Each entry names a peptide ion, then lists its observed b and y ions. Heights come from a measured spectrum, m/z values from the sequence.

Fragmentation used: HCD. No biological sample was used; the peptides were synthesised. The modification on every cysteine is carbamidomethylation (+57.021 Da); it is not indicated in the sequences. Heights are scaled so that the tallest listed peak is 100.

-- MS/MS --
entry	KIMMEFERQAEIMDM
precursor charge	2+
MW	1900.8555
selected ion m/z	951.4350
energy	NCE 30
150.0583[11] "y1"
242.1863[19] "b2"
265.0853[33] "y2"
373.2268[14] "b3"
396.1258[19] "y3"
533.2646[5] "b8(2+)"
597.2939[6] "b9(2+)"
632.8125[13] "b10(2+)"
633.3099[18] "b5"
697.3338[100] "b11(2+)"
753.8758[74] "b12(2+)"
780.3783[6] "b6"
819.3961[26] "b13(2+)"
876.9095[50] "b14(2+)"
909.4209[6] "b7"
993.4492[13] "y8"
1264.6177[8] "b10"
1269.5602[17] "y10"
1393.6603[16] "b11"
1398.6028[11] "y11"
1506.7444[7] "b12"
1529.6433[8] "y12"

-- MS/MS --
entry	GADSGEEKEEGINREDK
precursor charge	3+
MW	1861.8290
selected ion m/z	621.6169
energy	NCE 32
129.0659[53] "b2"
147.1128[11] "y1"
244.0928[26] "b3"
262.1397[16] "y2"
331.1248[7] "b4"
331.1668[1] "y5(2+)"
387.7089[2] "y6(2+)"
388.1463[2] "b5"
391.1823[2] "y3"
416.2196[10] "y7(2+)"
480.7409[6] "y8(2+)"
517.1889[2] "b6"
545.2622[5] "y9(2+)"
547.2834[3] "y4"
609.3097[16] "y10(2+)"
646.2314[2] "b7"
661.3264[17] "y5"
673.8309[25] "y11(2+)"
736.8342[2] "b14(2+)"
738.3522[13] "y12(2+)"
766.8630[62] "y13(2+)"
774.4105[3] "y6"
801.3555[17] "b15(2+)"
810.3790[80] "y14(2+)"
831.4319[18] "y7"
858.8690[31] "b16(2+)"
867.8925[100] "y15(2+)"
903.3690[4] "b9"
960.4745[10] "y8"
1032.4116[1] "b10"
1089.5171[12] "y9"
1217.6121[3] "y10"
1346.6547[1] "y11"

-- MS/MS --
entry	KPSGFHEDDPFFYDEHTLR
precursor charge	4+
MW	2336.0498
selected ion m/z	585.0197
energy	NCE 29
157.0972[2] "b3(2+)"
175.1190[23] "y1"
226.1550[9] "b2"
263.6584[32] "y4(2+)"
288.2030[15] "y2"
327.6715[23] "b6(2+)"
328.1797[45] "y5(2+)"
385.6932[17] "y6(2+)"
389.2507[51] "y3"
392.1928[25] "b7(2+)"
442.2155[22] "y10(3+)"
449.7063[17] "b8(2+)"
467.2249[36] "y7(2+)"
507.2198[74] "b9(2+)"
517.2769[16] "b5"
526.3096[41] "y4"
540.7591[42] "y8(2+)"
555.7462[36] "b10(2+)"
607.6006[8] "y14(3+)"
614.2933[17] "y9(2+)"
629.2804[45] "b11(2+)"
650.2761[2] "b16(3+)"
654.3358[17] "b6"
655.3522[34] "y5"
662.8196[90] "y10(2+)"
675.6306[4] "y16(3+)"
702.8146[22] "b12(2+)"
704.6413[19] "y17(3+)"
720.3331[13] "y11(2+)"
736.9922[100] "y18(3+)"
770.3792[63] "y6"
777.8466[12] "y12(2+)"
784.3463[4] "b13(2+)"
841.8597[8] "b14(2+)"
842.3679[17] "y13(2+)"
898.4053[2] "b8"
906.3810[2] "b15(2+)"
910.8973[7] "y14(2+)"
933.4424[58] "y7"
1013.4323[13] "b9"
1056.4584[2] "y17(2+)"
1080.5109[33] "y8"
1227.5793[5] "y9"
1324.6321[3] "y10"

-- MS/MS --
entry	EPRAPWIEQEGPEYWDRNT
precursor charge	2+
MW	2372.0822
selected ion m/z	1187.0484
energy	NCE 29
383.2037[1] "b3"
390.2096[16] "y3"
454.2408[3] "b4"
505.2365[1] "y4"
850.4570[2] "b7"
854.3792[3] "y6"
960.4316[1] "y15(2+)"
979.4996[3] "b8"
1070.4978[1] "b17(2+)"
1074.0007[6] "y17(2+)"
1080.4745[1] "y8"
1107.5582[2] "b9"
1122.5271[100] "y18(2+)"
1127.5193[3] "b18(2+)"
1137.4960[9] "y9"
1236.6007[4] "b10"
1293.6222[1] "b11"
1394.5972[3] "y11"
1519.7175[1] "b13"
1523.6398[1] "y12"
1983.8872[1] "b16"

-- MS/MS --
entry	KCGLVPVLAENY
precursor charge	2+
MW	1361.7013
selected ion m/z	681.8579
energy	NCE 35
182.0812[59] "y1"
289.1329[9] "b2"
296.1241[61] "y2"
328.1834[32] "b6(2+)"
346.1544[3] "b3"
377.7177[13] "b7(2+)"
425.1667[6] "y3"
434.2597[21] "b8(2+)"
459.2384[16] "b4"
469.7782[15] "b9(2+)"
496.2038[4] "y4"
534.2995[3] "b10(2+)"
558.3068[100] "b5"
609.2878[3] "y5"
655.3596[6] "b6"
708.3563[1] "y6"
754.4280[63] "b7"
805.4091[12] "y7"
867.5121[31] "b8"
904.4775[1] "y8"
938.5492[17] "b9"
1067.5918[13] "b10"
1181.6348[1] "b11"